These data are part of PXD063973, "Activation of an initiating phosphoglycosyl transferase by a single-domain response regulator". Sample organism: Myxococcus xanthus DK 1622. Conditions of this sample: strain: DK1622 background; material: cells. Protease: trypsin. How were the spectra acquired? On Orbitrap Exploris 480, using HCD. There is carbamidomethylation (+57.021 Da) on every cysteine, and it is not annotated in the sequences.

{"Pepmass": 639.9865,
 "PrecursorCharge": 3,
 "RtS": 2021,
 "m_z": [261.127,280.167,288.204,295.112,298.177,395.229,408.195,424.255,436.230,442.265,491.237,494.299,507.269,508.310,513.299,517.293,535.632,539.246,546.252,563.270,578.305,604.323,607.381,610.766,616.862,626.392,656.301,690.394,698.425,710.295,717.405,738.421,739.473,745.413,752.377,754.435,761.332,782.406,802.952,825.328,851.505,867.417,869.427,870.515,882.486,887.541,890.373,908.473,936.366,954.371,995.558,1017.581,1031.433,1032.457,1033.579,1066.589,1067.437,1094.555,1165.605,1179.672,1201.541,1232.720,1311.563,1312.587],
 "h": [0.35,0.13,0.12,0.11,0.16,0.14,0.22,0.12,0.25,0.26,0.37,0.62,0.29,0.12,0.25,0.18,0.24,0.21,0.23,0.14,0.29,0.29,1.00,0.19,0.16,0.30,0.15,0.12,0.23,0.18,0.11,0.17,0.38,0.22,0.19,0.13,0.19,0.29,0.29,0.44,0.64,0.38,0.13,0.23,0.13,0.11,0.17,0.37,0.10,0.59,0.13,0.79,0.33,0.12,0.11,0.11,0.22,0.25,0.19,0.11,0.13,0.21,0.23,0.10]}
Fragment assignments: 280.167: PTV-H2O internal, 298.177: PTV internal, 395.229: PPTV internal, 494.299: PPTVV internal, 508.310: b5, 563.270: y5, 607.381: b6, 656.301: y11++, 710.295: y6, 761.332: y7-CH4SO, 825.328: y7, 851.505: b8, 890.373: y8-CH4SO, 936.366: y8-H2O, 954.371: y8, 1067.437: y9, 1311.563: y11
Shortlist:
  IPPTVVPFLEDM[Oxidation]SDDVK (90%)
Modifications: oxidation on M12
Calculated mass: 1916.9441 Da
Mass error: -3.4 ppm
Matched intensity: 33%
Bonds covered: 7 of 16
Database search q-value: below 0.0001
Protein's organism: Myxococcus xanthus
Measured neutral mass: 1916.938 Da
Stretches of unproven order: I1-V5, P7-F8, S13-K17